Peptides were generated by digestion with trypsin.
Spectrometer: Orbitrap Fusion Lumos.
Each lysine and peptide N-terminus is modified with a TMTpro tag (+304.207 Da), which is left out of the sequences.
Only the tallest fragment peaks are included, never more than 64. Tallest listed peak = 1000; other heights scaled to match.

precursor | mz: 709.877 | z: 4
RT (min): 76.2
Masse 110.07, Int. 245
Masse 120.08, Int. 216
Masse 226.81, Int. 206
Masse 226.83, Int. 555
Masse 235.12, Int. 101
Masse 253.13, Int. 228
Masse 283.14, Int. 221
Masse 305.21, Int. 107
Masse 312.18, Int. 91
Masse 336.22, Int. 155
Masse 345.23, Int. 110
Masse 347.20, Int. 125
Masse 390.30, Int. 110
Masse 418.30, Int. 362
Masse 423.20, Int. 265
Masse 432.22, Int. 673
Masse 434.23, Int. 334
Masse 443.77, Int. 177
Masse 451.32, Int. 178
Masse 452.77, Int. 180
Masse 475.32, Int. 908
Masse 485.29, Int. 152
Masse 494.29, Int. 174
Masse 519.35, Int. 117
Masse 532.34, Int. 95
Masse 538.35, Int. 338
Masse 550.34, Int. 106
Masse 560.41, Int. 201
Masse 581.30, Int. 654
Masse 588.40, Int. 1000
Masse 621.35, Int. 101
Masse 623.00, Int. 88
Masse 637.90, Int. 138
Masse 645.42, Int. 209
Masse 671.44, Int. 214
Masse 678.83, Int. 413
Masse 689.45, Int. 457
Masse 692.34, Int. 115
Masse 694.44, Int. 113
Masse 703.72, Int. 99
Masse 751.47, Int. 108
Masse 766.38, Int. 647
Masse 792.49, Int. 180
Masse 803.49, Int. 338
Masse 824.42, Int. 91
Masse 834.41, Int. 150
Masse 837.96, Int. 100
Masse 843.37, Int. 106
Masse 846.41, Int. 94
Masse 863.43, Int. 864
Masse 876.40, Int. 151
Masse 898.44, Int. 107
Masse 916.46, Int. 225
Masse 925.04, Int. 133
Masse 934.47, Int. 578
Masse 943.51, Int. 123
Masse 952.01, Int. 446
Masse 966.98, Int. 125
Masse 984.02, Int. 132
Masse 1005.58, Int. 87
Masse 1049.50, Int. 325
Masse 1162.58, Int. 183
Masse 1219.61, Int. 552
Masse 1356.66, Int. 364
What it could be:
  LGLTNTTFQTVHGLDAPGQFSTAR: confident, 99%
Chemical formula: C119[13C]7H199N33[15N]2O39 | Theoretical neutral mass: 2835.4840 Da | Matched intensity: 71% | Backbone bonds with an ion: 17 of 23 | Order taken from the database: F8-V11, G18-Q19, T22-R24
Interpreted peaks:
347.20 y3
434.23 y4
581.30 y5
766.38 y7
863.43 y8
432.22 y8(2+)
934.47 y9
1049.50 y10
1162.58 y11
1219.61 y12
1356.66 y13
678.83 y13(2+)
916.46 y17(2+)
966.98 y18(2+)
418.30 b1
475.32 b2
588.40 b3
689.45 b4
803.49 b5
1005.58 b7
837.96 b13(2+)
952.01 b15(2+)
692.34 y6-17
846.41 y8-17
834.41 y16-17(2+)
671.44 b4-18
943.51 b15-17(2+)
390.30 a1
560.41 a3
283.14 PGQ internal
423.20 HGLD internal
110.07 H immonium
120.08 F immonium
305.21 cleaved tag